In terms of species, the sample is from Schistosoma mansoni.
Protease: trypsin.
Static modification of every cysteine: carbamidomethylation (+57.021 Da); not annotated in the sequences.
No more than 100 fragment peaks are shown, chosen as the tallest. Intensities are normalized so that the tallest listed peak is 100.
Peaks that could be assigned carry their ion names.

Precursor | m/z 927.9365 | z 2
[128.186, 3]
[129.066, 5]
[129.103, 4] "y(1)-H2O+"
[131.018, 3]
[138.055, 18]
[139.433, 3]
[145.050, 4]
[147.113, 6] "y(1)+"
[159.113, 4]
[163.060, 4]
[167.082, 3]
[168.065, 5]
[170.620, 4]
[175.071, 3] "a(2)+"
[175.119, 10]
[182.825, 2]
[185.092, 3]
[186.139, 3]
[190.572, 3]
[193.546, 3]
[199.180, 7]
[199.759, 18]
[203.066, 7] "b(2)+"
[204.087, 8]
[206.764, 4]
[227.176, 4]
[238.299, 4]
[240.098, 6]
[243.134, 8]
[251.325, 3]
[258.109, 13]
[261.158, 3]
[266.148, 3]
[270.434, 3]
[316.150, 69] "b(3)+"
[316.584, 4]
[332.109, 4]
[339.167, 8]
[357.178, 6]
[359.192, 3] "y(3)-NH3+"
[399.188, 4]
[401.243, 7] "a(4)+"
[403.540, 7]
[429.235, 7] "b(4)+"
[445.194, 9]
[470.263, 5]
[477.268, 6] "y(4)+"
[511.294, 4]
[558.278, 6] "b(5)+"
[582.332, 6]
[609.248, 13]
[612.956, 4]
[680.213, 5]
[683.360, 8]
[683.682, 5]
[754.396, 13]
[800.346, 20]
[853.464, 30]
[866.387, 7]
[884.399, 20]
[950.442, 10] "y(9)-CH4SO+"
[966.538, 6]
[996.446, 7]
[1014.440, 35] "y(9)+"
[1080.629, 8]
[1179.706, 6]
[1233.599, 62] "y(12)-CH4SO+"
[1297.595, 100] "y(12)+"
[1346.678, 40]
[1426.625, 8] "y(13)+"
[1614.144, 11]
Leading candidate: SDIIEPSVSSM[+15.9949]SETQTK 90%
Chemical formula: C75H127N19O33S | Calculated mass: 1853.8564 Da | Precursor error: +1.1 ppm | Cleavages seen: 7 of 16 | Species: Schistosoma mansoni